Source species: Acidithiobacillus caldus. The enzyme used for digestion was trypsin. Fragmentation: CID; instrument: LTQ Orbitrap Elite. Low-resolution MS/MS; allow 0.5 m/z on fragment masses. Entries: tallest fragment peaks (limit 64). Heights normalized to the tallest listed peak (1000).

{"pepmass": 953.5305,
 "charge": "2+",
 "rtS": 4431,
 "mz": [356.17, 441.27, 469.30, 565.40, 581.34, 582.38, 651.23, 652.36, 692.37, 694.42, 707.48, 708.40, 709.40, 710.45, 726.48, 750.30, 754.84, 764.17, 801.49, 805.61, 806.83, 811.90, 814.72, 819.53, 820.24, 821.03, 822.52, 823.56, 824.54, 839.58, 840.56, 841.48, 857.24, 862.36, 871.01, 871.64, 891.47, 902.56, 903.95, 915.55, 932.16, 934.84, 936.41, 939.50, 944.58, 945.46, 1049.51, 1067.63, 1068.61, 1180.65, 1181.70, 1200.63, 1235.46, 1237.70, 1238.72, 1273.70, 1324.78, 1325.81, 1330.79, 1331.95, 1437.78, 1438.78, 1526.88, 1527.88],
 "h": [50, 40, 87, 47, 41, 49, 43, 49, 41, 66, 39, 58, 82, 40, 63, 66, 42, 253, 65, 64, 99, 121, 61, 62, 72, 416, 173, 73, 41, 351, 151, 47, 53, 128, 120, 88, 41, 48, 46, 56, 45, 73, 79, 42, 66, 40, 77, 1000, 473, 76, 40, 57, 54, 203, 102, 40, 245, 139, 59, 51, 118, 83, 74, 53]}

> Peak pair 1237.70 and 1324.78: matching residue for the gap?
Gap: 87.08 | Match: serine (S) | Residue mass: 87.03

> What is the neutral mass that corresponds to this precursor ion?
The value is 1905.046 Da, the product of (m/z − 1.00728) and 2.

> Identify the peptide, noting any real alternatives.
IQNILSGLPEHAGPVLTF
Match confidence: 99%
Also possible: none

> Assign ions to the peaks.
356.17 (b3) | 441.27 (a4) | 469.30 (b4) | 565.40 (b5-NH3) | 582.38 (b5) | 652.36 (b6-NH3) | 708.40 (b7-H2O) | 709.40 (b7-NH3) | 710.45 (b7-NH3 iso1) | 726.48 (b7) | 764.17 (b15²⁺) | 822.52 (b8-NH3) | 839.58 (b8) | 840.56 (b8 iso1) | 841.48 (y8) | 871.01 (b17²⁺) | 944.58 (parent-H2O²⁺) | 1049.51 (y10-H2O) | 1067.63 (y10) | 1068.61 (y10 iso1) | 1180.65 (y11) | 1181.70 (y11 iso1) | 1237.70 (y12) | 1238.72 (y12 iso1) | 1273.70 (b12) | 1324.78 (y13) | 1325.81 (y13 iso1) | 1330.79 (b13) | 1331.95 (b13 iso1) | 1437.78 (y14) | 1438.78 (y14 iso1) | 1526.88 (b15) | 1527.88 (b15 iso1)

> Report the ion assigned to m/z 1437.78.
m/z 1437.78 is identified as y14, representing the last 14 residues (LSGLPEHAGPVLTF), charge 1+.

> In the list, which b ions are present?
b3, b4, b5, b7, b8, b12, b13, b15 and b17.